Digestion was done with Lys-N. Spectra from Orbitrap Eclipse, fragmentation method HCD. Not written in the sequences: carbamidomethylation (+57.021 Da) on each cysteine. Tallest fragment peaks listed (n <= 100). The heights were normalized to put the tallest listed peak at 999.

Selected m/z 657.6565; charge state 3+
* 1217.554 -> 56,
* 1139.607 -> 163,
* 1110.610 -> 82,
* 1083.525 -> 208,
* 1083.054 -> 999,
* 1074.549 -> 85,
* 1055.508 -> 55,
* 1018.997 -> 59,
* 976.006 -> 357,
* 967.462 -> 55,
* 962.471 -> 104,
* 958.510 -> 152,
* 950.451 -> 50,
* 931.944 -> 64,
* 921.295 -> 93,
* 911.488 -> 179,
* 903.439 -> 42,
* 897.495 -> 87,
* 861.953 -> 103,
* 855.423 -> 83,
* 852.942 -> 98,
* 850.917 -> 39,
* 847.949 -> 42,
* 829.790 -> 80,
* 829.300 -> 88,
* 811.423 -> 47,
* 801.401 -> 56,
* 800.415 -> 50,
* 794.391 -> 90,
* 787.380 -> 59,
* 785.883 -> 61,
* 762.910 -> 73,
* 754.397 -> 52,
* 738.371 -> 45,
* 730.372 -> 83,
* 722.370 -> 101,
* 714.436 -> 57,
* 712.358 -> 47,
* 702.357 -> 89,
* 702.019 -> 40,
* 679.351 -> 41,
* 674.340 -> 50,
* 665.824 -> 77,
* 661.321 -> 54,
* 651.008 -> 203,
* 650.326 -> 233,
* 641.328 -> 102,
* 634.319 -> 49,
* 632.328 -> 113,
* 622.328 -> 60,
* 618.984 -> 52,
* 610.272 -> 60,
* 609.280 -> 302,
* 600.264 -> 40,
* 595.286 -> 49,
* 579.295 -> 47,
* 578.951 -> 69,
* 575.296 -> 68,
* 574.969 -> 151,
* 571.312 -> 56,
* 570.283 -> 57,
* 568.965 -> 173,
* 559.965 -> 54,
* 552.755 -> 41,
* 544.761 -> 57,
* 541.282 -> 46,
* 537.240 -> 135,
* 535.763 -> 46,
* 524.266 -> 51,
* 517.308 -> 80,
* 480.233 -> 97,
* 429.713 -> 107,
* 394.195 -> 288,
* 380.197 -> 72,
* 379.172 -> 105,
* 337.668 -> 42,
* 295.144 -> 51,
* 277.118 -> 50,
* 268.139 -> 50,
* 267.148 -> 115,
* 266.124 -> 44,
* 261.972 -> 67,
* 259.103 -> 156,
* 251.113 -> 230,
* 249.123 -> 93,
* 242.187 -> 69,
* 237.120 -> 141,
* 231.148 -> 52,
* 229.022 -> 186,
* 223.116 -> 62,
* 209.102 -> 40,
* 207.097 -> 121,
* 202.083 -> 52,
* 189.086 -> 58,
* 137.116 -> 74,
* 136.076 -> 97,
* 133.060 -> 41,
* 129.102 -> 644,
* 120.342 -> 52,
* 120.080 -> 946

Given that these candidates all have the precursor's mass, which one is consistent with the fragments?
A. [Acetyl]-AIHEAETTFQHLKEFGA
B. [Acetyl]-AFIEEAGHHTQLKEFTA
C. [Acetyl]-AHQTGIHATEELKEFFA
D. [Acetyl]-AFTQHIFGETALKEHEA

The answer is C.

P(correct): 0.99
What each peak is: [(120.08, "F immonium"), (223.12, "a2"), (237.12, "y2"), (251.11, "b2"), (379.17, "b3"), (394.20, "b7 2+"), (429.71, "b8 2+"), (480.23, "b9 2+"), (537.24, "b5"), (544.76, "b10 2+"), (609.28, "b11 2+"), (622.33, "a6"), (641.33, "y5"), (650.33, "b6"), (661.32, "y11 2+"), (665.82, "b12 2+"), (785.88, "b14-NH3 2+"), (787.38, "b7"), (794.39, "b14 2+"), (1217.55, "b11")]